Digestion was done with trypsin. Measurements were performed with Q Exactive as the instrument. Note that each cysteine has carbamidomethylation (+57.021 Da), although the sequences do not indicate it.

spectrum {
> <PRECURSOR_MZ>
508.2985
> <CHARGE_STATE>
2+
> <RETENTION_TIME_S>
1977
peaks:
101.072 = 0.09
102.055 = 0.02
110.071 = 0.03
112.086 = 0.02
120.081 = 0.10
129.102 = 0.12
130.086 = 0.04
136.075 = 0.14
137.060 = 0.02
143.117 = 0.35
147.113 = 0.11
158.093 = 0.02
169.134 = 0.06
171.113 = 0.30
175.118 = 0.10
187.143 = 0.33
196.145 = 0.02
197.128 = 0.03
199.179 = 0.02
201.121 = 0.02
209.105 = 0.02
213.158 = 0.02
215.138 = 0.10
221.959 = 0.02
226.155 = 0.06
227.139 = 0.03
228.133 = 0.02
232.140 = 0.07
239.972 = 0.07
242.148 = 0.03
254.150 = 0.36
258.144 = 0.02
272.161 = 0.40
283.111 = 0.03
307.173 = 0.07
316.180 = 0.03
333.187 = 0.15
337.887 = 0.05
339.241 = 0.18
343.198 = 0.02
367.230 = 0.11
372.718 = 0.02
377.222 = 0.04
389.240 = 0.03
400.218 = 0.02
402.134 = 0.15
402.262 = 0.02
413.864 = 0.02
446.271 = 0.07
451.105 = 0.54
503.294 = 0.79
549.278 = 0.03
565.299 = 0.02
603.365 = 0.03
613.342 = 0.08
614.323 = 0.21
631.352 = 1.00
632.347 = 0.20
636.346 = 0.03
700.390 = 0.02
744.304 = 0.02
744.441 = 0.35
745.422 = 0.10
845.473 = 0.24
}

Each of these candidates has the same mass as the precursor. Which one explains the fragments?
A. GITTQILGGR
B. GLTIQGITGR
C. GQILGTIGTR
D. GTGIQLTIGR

Chosen: B (GLTIQGITGR). Match counts for b and y ions: 7 for A, 12 for B, 3 for C and 3 for D.

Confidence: 0.99
Fragment annotation:
ion	m/z
y6	631.352
y5	503.294
b3	272.161
b3-H2O	254.150
a2	143.117
y7	744.441
int LT-CO	187.143
b2	171.113
y8	845.473
y6-NH3	614.323
y3	333.187
b4-H2O	367.230
int LT	215.138
y1	175.118
imm(Q)	101.072
y6-H2O	613.342
y6-H2O++	307.173
y4	446.271
y2	232.140
y6++	316.180
int LT-H2O	197.128
int IQ	242.148
y1-NH3	158.093
int TIQ	343.198
y7++	372.718
imm(R-NH3)	112.086
int TIQG	400.218